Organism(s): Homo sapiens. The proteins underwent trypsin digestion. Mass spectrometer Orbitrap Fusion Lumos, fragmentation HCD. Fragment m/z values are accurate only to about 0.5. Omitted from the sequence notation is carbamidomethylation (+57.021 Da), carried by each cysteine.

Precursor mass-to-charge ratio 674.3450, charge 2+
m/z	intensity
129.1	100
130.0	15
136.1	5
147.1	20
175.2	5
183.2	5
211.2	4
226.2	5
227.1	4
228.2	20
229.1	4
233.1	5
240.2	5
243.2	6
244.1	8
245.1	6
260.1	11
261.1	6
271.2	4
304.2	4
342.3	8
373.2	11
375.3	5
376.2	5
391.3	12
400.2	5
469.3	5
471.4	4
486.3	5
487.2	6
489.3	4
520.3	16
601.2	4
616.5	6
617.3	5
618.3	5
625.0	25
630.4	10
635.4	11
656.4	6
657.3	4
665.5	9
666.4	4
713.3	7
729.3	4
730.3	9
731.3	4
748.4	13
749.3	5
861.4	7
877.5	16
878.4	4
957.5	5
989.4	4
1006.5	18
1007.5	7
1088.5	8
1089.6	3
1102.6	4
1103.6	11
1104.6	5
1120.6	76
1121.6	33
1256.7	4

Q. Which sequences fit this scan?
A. VKNEEIDEMIK
ID confidence: 0.99

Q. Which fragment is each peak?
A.
129.1 → y1-H2O
147.1 → y1
211.2 → b2-NH3
228.2 → b2
243.2 → y2-NH3
260.1 → y2
342.3 → b3
373.2 → y3-H2O
391.3 → y3
471.4 → b4
520.3 → y4
618.3 → y5-NH3
625.0 → y10++
635.4 → y5
665.5 → prec-H2O++
713.3 → b6
730.3 → y6-H2O
748.4 → y6
749.3 → y6 isotope
877.5 → y7
878.4 → y7 isotope
957.5 → b8
989.4 → y8-NH3
1006.5 → y8
1007.5 → y8 isotope
1088.5 → b9
1089.6 → b9 isotope
1102.6 → y9-H2O
1103.6 → y9-NH3
1104.6 → y9-NH3 isotope
1120.6 → y9
1121.6 → y9 isotope

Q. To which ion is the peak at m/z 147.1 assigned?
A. Identity of m/z 147.1: y1 - the last residue (K), charge 1+.

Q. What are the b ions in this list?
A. b2, b3, b4, b6, b8 and b9.

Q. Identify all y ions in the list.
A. y1, y2, y3, y4, y5, y6, y7, y8, y9 and y10.